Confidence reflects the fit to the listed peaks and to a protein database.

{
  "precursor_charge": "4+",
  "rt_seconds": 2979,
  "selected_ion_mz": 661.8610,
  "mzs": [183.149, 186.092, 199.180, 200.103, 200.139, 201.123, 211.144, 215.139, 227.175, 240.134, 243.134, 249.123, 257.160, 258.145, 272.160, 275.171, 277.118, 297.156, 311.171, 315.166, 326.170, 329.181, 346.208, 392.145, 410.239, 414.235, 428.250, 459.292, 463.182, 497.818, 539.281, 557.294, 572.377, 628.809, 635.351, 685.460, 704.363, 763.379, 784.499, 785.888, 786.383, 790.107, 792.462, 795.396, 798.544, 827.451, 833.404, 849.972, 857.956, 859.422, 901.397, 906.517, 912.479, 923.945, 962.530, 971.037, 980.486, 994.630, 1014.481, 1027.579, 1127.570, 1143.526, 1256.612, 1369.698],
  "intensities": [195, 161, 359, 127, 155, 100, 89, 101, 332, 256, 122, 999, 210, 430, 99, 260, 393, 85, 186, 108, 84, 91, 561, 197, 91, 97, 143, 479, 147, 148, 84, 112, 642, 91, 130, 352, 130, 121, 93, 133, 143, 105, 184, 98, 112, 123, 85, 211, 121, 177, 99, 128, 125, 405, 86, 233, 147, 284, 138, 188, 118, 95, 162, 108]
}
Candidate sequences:
1) FEDAKIELDSGRVEQELILLAQK | confident, 99%
Mods: none | Molecular formula: C117H194N30O39 | Theoretical neutral mass: 2643.4119 Da | Error: +1.1 ppm | Share of listed intensity explained: 70% | Bonds covered: 16 of 22 | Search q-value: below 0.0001
Peak identities:
y2+	275.171
y3+	346.208
y4+	459.292
y5+	572.377
y6+	685.460
y7+	798.544
y14++	792.462
y15++	849.972
y16++	906.517
y17++	971.037
y18++	1027.579
y21+++	790.107
b2+	277.118
b3+	392.145
b4+	463.182
b6+	704.363
b7+	833.404
b14++	795.396
b15++	859.422
b16++	923.945
b17++	980.486
y2-H2O+	257.160
y2-NH3+	258.145
y3-NH3+	329.181
y17-NH3++	962.530
b14-H2O++	786.383
a2+	249.123
LI-CO internal	199.180
AQ internal	200.103
AK internal	200.139
IE-CO internal	215.139
LI internal	227.175
IE internal	243.134
DAK internal	315.166
DAKI internal	428.250

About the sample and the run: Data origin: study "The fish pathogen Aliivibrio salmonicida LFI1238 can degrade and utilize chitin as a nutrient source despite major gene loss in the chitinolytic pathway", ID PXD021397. The origin of the sample is Aliivibrio salmonicida LFI1238. Enzyme used for proteolysis: trypsin. These are HCD spectra acquired on Q Exactive.